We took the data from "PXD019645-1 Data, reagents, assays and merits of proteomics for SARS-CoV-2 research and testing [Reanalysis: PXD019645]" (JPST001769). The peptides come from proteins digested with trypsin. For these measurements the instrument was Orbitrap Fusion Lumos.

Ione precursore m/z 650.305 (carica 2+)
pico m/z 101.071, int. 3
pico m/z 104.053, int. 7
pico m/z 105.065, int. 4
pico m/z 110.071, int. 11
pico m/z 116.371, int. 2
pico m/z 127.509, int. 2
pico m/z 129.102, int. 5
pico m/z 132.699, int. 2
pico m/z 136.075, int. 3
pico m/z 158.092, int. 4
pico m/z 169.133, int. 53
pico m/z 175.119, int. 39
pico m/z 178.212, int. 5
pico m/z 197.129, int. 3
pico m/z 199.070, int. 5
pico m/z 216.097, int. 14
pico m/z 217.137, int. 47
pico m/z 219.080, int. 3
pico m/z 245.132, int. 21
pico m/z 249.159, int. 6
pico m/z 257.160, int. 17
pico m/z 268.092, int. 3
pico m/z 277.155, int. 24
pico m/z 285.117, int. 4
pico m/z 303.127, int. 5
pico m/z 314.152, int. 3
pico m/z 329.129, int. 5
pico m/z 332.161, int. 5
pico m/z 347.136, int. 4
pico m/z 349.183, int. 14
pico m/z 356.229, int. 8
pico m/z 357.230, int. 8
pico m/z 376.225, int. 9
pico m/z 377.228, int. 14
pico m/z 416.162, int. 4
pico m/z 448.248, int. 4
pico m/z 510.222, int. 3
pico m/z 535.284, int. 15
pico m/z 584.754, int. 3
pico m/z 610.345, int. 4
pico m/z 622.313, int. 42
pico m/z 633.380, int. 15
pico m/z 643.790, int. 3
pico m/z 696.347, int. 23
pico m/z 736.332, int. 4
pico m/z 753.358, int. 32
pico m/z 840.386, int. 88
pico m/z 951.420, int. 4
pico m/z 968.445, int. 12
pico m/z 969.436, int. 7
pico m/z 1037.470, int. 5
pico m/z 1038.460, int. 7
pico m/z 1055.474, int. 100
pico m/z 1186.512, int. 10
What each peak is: y10 = 1055.474, y8 = 840.386, a2 = 217.137, y6 = 622.313, y1 = 175.119, y7 = 753.358, b2 = 245.132, y5 = 535.284, int(SQ) = 216.097, y3 = 349.183, y9 = 968.445, y11 = 1186.512, b10 = 1038.460, Imm-M = 104.053, int(SQS) = 303.127, y10-H2O = 1037.470, b3 = 332.161, int(MSQ-H2O) = 329.129, int(MSQ) = 347.136, b9 = 951.420, y7-NH3 = 736.332, y4 = 448.248, int(SQS-H2O) = 285.117, y1-NH3 = 158.092, Imm-Q = 101.071, y11-H2O 2+ = 584.754, b3-H2O = 314.152, int(MS) = 219.080
Top candidate: LMSQSMSSVSSR
Probability correct: 99%
Modified residues: none
Elemental formula: C50H90N16O20S2
Monoisotopic mass: 1298.5959 Da
Matched intensity: 67%
Bond coverage: 11 of 11
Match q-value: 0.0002